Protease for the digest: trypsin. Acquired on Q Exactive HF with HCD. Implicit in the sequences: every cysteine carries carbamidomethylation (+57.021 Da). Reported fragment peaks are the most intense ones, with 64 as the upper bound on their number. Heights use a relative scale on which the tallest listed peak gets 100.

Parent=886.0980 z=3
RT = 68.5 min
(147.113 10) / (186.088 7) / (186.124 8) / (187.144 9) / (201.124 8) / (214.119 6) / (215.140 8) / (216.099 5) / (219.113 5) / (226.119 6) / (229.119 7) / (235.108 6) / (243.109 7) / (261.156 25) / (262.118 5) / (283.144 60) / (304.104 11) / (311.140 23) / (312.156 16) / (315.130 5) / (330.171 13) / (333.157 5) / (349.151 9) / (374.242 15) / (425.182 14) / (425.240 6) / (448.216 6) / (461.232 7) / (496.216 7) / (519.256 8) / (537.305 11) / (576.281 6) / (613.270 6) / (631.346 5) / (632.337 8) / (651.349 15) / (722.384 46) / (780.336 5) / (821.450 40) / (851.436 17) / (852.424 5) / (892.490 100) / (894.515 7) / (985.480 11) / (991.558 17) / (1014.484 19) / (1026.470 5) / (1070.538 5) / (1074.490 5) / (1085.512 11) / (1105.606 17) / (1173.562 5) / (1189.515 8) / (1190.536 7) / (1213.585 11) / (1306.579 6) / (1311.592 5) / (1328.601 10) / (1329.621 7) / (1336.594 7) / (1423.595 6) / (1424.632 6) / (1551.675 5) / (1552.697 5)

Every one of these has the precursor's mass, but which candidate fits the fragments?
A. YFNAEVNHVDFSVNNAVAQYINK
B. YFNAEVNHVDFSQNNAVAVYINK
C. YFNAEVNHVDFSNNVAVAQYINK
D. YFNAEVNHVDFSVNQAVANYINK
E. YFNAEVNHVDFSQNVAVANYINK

E, peptide YFNAEVNHVDFSQNVAVANYINK. Matched b and y ions: 11 for A, 14 for B, 11 for C, 15 for D and 18 for E.

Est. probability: 99%
Identified fragments: 147.113 [y1] | 261.156 [y2] | 374.242 [y3] | 537.305 [y4] | 651.349 [y5] | 722.384 [y6] | 821.450 [y7] | 892.490 [y8] | 991.558 [y9] | 1105.606 [y10] | 1173.562 [y21++] | 311.140 [b2] | 425.182 [b3] | 496.216 [b4] | 1074.490 [b9] | 1189.515 [b10] | 1336.594 [b11] | 1551.675 [b13] | 283.144 [a2] | 186.088 [internal NA] | 186.124 [internal VN-CO] | 201.124 [internal EV-CO] | 214.119 [internal VN] | 216.099 [internal SQ] | 229.119 [internal EV] | 235.108 [internal FS] | 243.109 [internal QN] | 262.118 [internal FN] | 315.130 [internal NAE] | 333.157 [internal FNA] | 349.151 [internal ANY] | 448.216 [internal VANY]